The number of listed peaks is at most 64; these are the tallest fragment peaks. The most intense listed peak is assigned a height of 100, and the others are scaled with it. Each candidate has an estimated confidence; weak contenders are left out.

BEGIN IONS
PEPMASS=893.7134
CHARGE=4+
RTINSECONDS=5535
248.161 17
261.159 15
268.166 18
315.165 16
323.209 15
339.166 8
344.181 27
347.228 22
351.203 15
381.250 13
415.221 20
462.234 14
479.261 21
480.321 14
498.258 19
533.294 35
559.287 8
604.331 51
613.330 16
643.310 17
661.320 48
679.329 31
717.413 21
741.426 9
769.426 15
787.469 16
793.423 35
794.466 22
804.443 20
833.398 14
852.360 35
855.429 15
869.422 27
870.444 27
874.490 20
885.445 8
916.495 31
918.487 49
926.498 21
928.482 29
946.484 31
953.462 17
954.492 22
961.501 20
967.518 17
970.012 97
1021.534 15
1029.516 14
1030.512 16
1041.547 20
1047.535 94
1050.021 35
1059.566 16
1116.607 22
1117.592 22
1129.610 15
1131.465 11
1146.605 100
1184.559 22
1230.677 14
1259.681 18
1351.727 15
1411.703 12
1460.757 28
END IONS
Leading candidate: TELATYPGIIVSNIC[Carbamidomethyl]PGPVQSNIVENSLAGEVTK picked at isotope +1
Probability: 85%
Lower-ranked matches: TELATYPGIIVSN[Deamidated]IC[Carbamidomethyl]PGPVQSNIVENSLAGEVTK, probability 5%
Molecular formula: C156H256N40O53S; Calculated mass: 3569.8287 Da; Intensity explained: 63%; Protein: Dehydrogenase/reductase SDR family member 7 (DHRS7, Q9Y394); Precursor neutral mass: 3570.824 Da (M+1 peak); Order taken from the database: T1-L3, T5-Y6, P7-G8, V11-I14, P16-Q20, S21-N22, G30-E31, T33-K34
Fragment ions for the first candidate: 248.161 y2, 268.166 int PGI, 315.165 int SNI, 344.181 b3, 347.228 y3, 351.203 int PGPV, 381.250 int PGII, 415.221 b4, 479.261 int PGPVQ, 480.321 int PGIIV, 498.258 b5-H2O, 533.294 y5, 604.331 y6, 661.320 b6-H2O, 679.329 b6, 717.413 y7, 804.443 y8, 833.398 b8, 918.487 y9, 928.482 b9-H2O, 946.484 b9, 961.501 y19-NH3^2, 970.012 y19^2, 1029.516 y10-H2O, 1030.512 y10-NH3, 1041.547 b10-H2O, 1047.535 y10, 1050.021 y20^2, 1059.566 b10, 1146.605 y11, 1259.681 y12, 1460.757 y14

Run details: Sample from Homo sapiens. Sample details: material: lung tissue; clinical group: lung adenocarcinoma tumor; method: nanoLC-MS/MS, Q Exactive Plus, data-dependent, label-free. Digestion of the proteins employed trypsin. Fragmentation technique: HCD.